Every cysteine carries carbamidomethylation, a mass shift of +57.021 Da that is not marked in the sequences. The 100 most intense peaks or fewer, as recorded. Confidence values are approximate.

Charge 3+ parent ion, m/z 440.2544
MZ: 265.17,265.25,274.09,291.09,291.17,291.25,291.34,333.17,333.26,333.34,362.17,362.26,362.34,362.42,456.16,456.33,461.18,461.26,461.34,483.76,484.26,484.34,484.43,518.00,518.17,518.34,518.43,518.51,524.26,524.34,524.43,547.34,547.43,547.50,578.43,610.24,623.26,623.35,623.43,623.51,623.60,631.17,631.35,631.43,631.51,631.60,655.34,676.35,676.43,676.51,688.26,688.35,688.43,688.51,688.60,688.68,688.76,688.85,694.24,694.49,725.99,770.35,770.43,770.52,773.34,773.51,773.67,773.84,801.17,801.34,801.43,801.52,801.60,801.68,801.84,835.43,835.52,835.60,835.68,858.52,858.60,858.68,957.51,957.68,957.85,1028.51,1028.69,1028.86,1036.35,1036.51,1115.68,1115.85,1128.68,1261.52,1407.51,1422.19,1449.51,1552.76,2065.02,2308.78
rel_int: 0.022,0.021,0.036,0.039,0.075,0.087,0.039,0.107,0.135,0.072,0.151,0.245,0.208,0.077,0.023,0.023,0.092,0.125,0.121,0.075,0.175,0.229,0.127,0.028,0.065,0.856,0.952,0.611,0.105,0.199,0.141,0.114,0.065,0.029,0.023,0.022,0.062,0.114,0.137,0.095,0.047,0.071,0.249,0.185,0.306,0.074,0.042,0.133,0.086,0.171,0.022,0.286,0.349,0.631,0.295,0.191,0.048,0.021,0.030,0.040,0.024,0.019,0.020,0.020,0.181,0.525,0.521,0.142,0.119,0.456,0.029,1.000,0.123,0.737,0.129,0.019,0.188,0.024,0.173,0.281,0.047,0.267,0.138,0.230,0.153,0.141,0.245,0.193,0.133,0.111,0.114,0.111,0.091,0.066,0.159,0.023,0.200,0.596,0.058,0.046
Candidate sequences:
#1 KGNALFGIGVASGK 90%
PTMs: none; Elemental formula: C59H99N17O17; Calculated mass: 1317.7405 Da; Explained intensity: 25%; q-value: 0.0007; Protein: Cell division protein FtsZ (ftsZ, A0AAE2EJT1); Position in protein: 217-230; Precursor neutral mass: 1317.741 Da; Residues whose order the peaks leave open: K1-L5, F6-I8, G13-K14
Peak labels:
- y3, 291.25
- y4, 362.26
- a5, 456.33
- y5, 461.26
- b5, 484.34
- y6, 518.43
- y7 or b6, 631.35
- b7 or y8, 688.35
- b8, 801.52
- y9, 835.52
- b9, 858.52
- b10, 957.68
- b11, 1028.69
- b12, 1115.68

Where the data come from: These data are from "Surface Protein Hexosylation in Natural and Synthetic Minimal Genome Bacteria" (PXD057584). The study covers Mycoplasmoides genitalium G37 and Mycoplasma mycoides subsp. capri str. GM12. Conditions of this sample: strain: JCVI-Syn3A; material: membrane-enriched cell fraction; genotype: synthetic minimal genome; medium: SP4 medium with 3 mg/mL maltose; time: stationary phase; extract: trypsin/Lys-C digest, C18 cleanup. Peptides were generated by digestion with trypsin. The spectra were recorded on LTQ Orbitrap Velos Pro. Fragment tolerance: 0.5 m/z.